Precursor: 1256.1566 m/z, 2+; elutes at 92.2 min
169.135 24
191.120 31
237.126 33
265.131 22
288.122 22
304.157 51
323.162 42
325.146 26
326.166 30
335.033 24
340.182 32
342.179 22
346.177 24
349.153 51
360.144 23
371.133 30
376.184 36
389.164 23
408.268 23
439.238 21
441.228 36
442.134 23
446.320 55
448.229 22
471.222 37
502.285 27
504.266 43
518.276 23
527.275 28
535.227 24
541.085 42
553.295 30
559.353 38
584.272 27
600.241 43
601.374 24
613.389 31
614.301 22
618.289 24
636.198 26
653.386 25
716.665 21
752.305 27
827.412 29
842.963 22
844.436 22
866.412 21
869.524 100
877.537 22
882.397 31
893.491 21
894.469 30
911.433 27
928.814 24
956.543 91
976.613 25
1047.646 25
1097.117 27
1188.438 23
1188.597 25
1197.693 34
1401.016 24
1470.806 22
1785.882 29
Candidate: VTASEPLETLGSEGALSPGGVASLLR
Confidence: low
Precursor neutral mass: 2510.299 Da
What each peak is:
y5: 559.353
b8: 827.412
y18++: 842.963
y9: 869.524
y10: 956.543
y13: 1197.693
y16: 1470.806

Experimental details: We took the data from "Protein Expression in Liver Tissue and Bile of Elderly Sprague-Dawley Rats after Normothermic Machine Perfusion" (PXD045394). The sample under study is from Rattus norvegicus. The study asks how donor age affects liver graft quality during normothermic ex vivo machine perfusion. Livers from 3- and 12-month-old rats were either perfused for 6 hours at 37 °C or kept in static cold storage as reference (6 per group). Liver tissue and bile after perfusion were analysed by label-free proteomics. Liver tissue homogenized and lyophilized; bile after 6 h perfusion; FASP digestion and desalting; nanoHPLC (UltiMate 3000) coupled to ESI-QTOF Impact II; ProteinScape label-free quantification, emPAI for bile. Conditions of this sample: strain: Sprague-Dawley; material: liver tissue. Peptides were produced with trypsin as the protease. Data were collected on impact II.